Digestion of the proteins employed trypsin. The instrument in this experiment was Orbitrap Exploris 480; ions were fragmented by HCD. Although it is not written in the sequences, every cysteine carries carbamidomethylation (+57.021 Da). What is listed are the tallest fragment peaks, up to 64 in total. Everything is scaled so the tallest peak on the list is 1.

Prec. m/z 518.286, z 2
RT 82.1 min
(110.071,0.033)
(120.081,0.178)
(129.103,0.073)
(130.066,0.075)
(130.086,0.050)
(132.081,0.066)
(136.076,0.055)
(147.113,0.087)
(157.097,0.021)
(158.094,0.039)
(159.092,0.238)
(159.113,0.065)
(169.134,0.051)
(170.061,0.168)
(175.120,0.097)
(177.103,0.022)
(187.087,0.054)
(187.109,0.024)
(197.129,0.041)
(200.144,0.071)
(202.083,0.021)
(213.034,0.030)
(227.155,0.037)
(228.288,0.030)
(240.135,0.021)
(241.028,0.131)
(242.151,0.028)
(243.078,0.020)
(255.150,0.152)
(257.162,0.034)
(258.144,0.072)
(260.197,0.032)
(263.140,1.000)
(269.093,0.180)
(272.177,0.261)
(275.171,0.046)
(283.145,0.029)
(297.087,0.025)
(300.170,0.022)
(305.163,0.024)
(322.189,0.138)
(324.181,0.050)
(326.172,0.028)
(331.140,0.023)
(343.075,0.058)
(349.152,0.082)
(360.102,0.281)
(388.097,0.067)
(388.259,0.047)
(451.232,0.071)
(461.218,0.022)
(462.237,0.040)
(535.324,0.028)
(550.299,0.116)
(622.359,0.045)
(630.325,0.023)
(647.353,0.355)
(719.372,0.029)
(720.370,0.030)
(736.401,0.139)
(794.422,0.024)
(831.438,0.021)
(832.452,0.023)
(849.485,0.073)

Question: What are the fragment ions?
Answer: 272.18 (a2+) | 159.09 (Imm-W) | 120.08 (Imm-F) | 736.40 (y6+) | 147.11 (y1+) | 349.15 (int(NSF)) | 129.10 (y1-H2O+) | 849.49 (y7+) | 258.14 (y2-NH3+) | 130.09 (y1-NH3+) | 388.26 (y3+) | 275.17 (y2+) | 622.36 (y5+) | 462.24 (int(INSF)) | 257.16 (y2-H2O+) | 719.37 (y6-NH3+) | 535.32 (y4+) | 331.14 (int(NSF-H2O)) | 832.45 (y7-NH3+) | 300.17 (b2+)

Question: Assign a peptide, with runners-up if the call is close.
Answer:
1) WINSFLQK (confident, 99%)